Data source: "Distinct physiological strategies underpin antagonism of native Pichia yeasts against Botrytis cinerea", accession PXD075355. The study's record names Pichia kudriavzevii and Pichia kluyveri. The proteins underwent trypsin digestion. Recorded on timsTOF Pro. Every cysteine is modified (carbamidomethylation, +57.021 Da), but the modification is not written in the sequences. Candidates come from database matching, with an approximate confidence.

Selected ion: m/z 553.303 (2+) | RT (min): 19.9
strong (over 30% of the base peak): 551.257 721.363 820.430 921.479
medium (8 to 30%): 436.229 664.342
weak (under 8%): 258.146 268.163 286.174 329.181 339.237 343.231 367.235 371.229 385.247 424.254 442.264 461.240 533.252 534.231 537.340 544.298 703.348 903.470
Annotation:
436.229  y4
551.257  y5
664.342  y6
721.363  y7
820.430  y8
921.479  y9
461.240  y9^2
286.174  b3
385.247  b4
442.264  b5
534.231  y5-17
903.470  y9-18
268.163  b3-18
367.235  b4-18
424.254  b5-18
537.340  b6-18
544.298  p-18^2
258.146  internal-TVG
371.229  internal-ITVG
Best candidate: AITVGIN(+0.98)GFGR
Match confidence: confident, 99%
Modifications: deamidation on N7
Chemical formula: C49H80N14O15
Theoretical neutral mass: 1104.5928 Da
Intensity explained: 97%
Bonds covered: 6 of 10
Protein match: Glyceraldehyde-3-phosphate dehydrogenase (DAPK24_000430, A0AAV5QXE4)
Location: 2-12
Taxon: Pichia kluyveri